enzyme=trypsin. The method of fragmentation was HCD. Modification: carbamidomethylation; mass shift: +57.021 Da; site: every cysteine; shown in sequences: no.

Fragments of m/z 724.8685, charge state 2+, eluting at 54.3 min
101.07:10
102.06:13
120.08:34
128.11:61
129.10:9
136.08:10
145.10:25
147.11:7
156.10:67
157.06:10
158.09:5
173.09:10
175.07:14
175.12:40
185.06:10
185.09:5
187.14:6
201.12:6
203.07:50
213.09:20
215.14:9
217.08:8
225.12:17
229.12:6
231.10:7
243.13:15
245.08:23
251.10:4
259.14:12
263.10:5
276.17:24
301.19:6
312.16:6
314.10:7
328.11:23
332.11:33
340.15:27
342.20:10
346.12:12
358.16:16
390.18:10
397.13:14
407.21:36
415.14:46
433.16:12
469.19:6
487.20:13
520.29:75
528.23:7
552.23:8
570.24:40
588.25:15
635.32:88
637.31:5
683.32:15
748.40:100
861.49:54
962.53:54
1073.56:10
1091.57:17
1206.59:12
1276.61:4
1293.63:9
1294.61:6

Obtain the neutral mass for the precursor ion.
1447.722 Da, i.e. (m/z − 1.00728) × 2.

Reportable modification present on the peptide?
Yes. Mods: acetylation on the N-terminus.

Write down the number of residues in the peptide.
A total of 12 residues.

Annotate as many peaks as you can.
m/z 175.12: y1
m/z 276.17: y2
m/z 407.21: y3
m/z 520.29: y4
m/z 635.32: y5
m/z 748.40: y6
m/z 861.49: y7
m/z 962.53: y8
m/z 1091.57: y9
m/z 1206.59: y10
m/z 1293.63: y11
m/z 156.10: b1
m/z 243.13: b2
m/z 358.16: b3
m/z 487.20: b4
m/z 588.25: b5
m/z 158.09: y1-NH3
m/z 259.14: y2-NH3
m/z 390.18: y3-NH3
m/z 1073.56: y9-H2O
m/z 1276.61: y11-NH3
m/z 225.12: b2-H2O
m/z 340.15: b3-H2O
m/z 469.19: b4-H2O
m/z 570.24: b5-H2O
m/z 683.32: b6-H2O
m/z 128.11: a1
m/z 215.14: a2
m/z 175.07: SD-CO internal
m/z 185.06: SD-H2O internal
m/z 201.12: ID-CO internal
m/z 203.07: SD internal
m/z 213.09: ET-H2O internal
m/z 217.08: DE-CO internal
m/z 229.12: ID internal
m/z 231.10: ET internal
m/z 245.08: DE internal
m/z 314.10: SDE-H2O internal
m/z 328.11: DET-H2O internal
m/z 332.11: SDE internal
m/z 342.20: LID internal
m/z 346.12: DET internal
m/z 433.16: SDET internal
m/z 102.06: immonium E

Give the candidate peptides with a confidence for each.
[Acetyl]-LSDETLIDIMTR 0.99

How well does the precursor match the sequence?
The calculated value is m/z 724.8687, and the resulting error is -0.3 ppm.